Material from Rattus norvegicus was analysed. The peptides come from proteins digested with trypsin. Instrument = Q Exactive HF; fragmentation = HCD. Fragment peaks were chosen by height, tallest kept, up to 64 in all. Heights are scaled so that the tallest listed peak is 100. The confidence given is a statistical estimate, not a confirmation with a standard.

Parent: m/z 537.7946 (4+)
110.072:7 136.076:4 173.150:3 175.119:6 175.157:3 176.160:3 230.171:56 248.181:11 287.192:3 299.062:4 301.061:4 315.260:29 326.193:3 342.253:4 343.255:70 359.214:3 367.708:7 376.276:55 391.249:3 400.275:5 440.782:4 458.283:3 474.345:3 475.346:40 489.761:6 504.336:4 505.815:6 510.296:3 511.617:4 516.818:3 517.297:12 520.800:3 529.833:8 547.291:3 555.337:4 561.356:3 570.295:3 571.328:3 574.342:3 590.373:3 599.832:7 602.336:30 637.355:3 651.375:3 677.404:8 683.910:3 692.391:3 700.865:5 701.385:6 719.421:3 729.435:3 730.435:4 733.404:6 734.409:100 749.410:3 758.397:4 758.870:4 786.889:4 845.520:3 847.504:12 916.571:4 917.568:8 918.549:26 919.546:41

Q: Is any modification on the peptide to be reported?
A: Yes, this peptide has a TMT 6/10/11-plex tag on the N-terminus, carbamidomethylation on C7 and a TMT 6/10/11-plex tag on K16.

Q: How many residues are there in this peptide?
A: 16 amino acid residues.

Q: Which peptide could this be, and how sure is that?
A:
#1 [+229.1629]-RGPQLVC[+57.0215]TGSDDGTVK[+229.1629], firm, 99%

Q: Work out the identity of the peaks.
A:
y1+ 376.28
y2+ 475.35
b5++ 391.25
b6++ 440.78
b7++ 520.80
b8++ 571.33
b9++ 599.83
b11++ 700.87
b13++ 786.89
y5-H2O+ 730.44
b4-NH3+ 651.38
b4-NH3++ 326.19
whole tag 230.17